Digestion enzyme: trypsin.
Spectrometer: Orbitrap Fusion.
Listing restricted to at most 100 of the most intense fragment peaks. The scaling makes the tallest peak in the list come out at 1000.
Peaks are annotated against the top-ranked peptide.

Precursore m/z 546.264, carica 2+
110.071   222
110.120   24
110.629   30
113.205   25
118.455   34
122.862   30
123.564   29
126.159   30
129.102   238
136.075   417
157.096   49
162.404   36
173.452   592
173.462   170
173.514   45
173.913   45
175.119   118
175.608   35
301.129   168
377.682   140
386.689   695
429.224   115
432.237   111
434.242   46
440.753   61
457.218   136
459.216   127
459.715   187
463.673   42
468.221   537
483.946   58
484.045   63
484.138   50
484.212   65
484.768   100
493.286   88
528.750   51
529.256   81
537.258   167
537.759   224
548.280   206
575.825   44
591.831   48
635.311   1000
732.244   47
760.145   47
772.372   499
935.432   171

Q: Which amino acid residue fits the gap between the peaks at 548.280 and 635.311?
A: The peaks are 87.031 apart, matching serine (S) with residue mass 87.032.

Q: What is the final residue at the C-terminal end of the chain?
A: Arginine, symbol R.

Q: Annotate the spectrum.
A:
- 175.119: y1 +R
- 434.242: y4 +TAS
- 548.280: y5 +N
- 635.311: y6 +S
- 772.372: y7 +H
- 386.689: y7^2+
- 935.432: y8 +Y
- 468.221: y8^2+
- 157.096: b2 +GV
- 457.218: b4 +YH
- 377.682: y7-H2O^2+
- 129.102: a2
- 429.224: a4
- 537.258: precursor-H2O^2+
- 537.759: precursor-NH3^2+
- 301.129: internal-YH
- 110.071: imm H
- 136.075: imm Y

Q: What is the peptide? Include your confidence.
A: GVYHSNTASR
Estimated confidence: 99%